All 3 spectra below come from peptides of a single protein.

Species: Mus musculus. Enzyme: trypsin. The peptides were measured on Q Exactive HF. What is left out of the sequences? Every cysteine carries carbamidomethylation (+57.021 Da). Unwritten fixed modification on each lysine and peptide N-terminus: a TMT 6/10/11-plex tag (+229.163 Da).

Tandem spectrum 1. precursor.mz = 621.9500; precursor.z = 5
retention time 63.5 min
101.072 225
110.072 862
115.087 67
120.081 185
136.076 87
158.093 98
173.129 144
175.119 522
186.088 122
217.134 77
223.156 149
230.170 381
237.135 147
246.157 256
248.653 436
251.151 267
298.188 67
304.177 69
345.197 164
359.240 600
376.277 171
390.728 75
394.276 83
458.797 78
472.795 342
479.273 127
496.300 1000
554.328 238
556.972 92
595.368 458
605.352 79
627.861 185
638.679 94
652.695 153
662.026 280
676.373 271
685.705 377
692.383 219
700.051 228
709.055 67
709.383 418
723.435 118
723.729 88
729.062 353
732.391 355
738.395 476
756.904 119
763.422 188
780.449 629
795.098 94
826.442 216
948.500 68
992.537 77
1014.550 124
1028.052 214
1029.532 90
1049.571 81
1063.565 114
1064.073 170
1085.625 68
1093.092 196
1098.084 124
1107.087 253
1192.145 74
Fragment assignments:
y1+ +R	175.119
y2+ +A	246.157
y3+ +L	359.240
y4+ +H	496.300
y4++	248.653
y5+ +V	595.368
y5++	298.188
y7+ +GQ	780.449
y7++	390.728
b1+ +D	345.197
b4++ +KLE	472.795
b5++ +Y	554.328
b6++ +F	627.861
b7++ +E	692.383
b8++ +E	756.904
b9+++ +R	556.972
b12++ +PFA	992.537
b12+++	662.026
b13++ +A	1028.052
b13+++	685.705
b14++ +A	1063.565
b14+++	709.383
b15++ +S	1107.087
b15+++	738.395
b17++ +IG	1192.145
b17+++	795.098
y1-NH3+	158.093
y4-NH3+	479.273
y7-NH3+	763.422
b9-NH3++	826.442
b11-NH3++	948.500
b15-H2O++	1098.084
int(GQ)	186.088
int(HL-CO)	223.156
int(VH)	237.135
int(HL)	251.151
Q immonium	101.072
H immonium	110.072
F immonium	120.081
Y immonium	136.076
tag ion	230.170
b14++ M+1	1064.073
Best match: DKLEYFEERPFAAASIGQVHLAR
ID confidence: 90%

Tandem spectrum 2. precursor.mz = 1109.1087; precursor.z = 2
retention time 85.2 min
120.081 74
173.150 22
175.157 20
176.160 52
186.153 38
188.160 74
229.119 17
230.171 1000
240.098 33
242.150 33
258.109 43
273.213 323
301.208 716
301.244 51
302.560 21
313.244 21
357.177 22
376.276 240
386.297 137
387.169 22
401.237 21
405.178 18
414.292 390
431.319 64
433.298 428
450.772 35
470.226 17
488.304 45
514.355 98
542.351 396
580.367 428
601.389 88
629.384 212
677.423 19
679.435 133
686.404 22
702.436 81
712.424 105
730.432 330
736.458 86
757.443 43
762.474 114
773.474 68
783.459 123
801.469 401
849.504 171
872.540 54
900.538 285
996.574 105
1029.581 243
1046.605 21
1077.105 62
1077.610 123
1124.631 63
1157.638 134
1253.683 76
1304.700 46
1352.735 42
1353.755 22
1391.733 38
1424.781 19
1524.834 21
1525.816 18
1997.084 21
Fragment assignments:
y1+ +K	376.276
y2+ +G	433.298
y3+ +F	580.367
y4+ +V	679.435
b1+ +A	301.208
b2+ +L	414.292
b3+ +Q	542.351
b4+ +S	629.384
b5+ +T	730.432
b6+ +A	801.469
b7+ +V	900.538
b8+ +E	1029.581
b9+ +Q	1157.638
b10+ +F	1304.700
b11+ +S	1391.733
y5-CH4SO+	762.474
y6-CH4SO+	849.504
y7-CH4SO+	996.574
y8-CH4SO+	1124.631
y9-CH4SO+	1253.683
y10-CH4SO+	1352.735
y12-CH4SO+	1524.834
b5-H2O+	712.424
b6-H2O+	783.459
a1+	273.213
a2+	386.297
a3+	514.355
a4+	601.389
a5+	702.436
a6+	773.474
a7+	872.540
p-CH4SO++	1077.105
int(VE)	229.119
int(EQ-H2O)	240.098
int(LQ)	242.150
int(EQ)	258.109
int(VEQ)	357.177
int(EQF-H2O)	387.169
int(EQF)	405.178
F immonium	120.081
tag ion	230.171
p-CH4SO++ M+1	1077.610
Best match: ALQSTAVEQFSM(+15.99)VFGK
ID confidence: 99%

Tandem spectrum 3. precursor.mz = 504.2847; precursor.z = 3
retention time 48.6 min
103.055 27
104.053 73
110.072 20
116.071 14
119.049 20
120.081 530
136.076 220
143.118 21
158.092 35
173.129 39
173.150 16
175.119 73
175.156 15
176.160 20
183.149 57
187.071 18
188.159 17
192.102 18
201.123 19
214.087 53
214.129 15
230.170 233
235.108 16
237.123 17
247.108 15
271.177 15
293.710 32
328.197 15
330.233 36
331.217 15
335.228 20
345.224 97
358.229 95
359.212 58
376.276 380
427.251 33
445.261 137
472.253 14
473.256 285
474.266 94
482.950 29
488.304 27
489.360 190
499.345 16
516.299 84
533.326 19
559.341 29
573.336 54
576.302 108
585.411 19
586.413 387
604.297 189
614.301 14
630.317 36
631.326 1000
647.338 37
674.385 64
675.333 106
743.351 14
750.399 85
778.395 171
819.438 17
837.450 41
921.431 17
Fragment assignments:
y1+ +K	376.276
y2+ +L	489.360
y3+ +P	586.413
y3++	293.710
b1+ +Q	358.229
b2+ +S	445.261
b3+ +A	516.299
b4+ +D	631.326
b5+ +F	778.395
b2-H2O+	427.251
b4-NH3+	614.301
a1+	330.233
a3+	488.304
a5+	750.399
p-CH4SO+++	482.950
int(AD)	187.071
M immonium	104.053
F immonium	120.081
tag ion	230.170
Best match: QSADFM(+15.99)PLK
ID confidence: 99%

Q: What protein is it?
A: Atypical kinase COQ8A, mitochondrial (Coq8a, Q60936).

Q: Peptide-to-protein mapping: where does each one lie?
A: ALQSTAVEQFSMVFGK (42-57), QSADFMPLK (299-307), DKLEYFEERPFAAASIGQVHLAR (323-345).

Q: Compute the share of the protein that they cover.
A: They cover 48 of 645 residues (7%).